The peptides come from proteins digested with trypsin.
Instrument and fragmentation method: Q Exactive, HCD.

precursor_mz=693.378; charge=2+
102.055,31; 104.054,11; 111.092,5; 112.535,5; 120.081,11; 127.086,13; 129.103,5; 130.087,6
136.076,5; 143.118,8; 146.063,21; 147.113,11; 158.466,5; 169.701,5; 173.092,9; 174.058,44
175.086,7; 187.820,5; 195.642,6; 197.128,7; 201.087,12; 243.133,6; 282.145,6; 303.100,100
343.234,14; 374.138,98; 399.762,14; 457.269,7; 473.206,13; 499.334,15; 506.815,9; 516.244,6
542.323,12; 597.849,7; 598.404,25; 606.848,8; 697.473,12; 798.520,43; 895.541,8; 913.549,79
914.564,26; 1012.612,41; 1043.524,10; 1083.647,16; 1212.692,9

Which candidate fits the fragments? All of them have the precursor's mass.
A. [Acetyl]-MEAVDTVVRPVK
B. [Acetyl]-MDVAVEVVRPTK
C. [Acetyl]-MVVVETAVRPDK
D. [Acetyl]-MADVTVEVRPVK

A, i.e. [Acetyl]-MEAVDTVVRPVK. Count the b and y ions that match: 19 for A, 4 for B, 4 for C and 8 for D.

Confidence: 99%
Identified fragments:
147.113 → y1
343.234 → y3
499.334 → y4
598.404 → y5
697.473 → y6
798.520 → y7
399.762 → y7^2+
913.549 → y8
1012.612 → y9
506.815 → y9^2+
1083.647 → y10
542.323 → y10^2+
1212.692 → y11
606.848 → y11^2+
174.058 → b1
303.100 → b2
374.138 → b3
473.206 → b4
1043.524 → b9
129.103 → y1-H2O
130.087 → y1-NH3
895.541 → y8-H2O
597.849 → y11-H2O^2+
146.063 → a1
173.092 → int(EA-CO)
197.128 → int(PV)
201.087 → int(EA)
102.055 → imm E
104.054 → imm M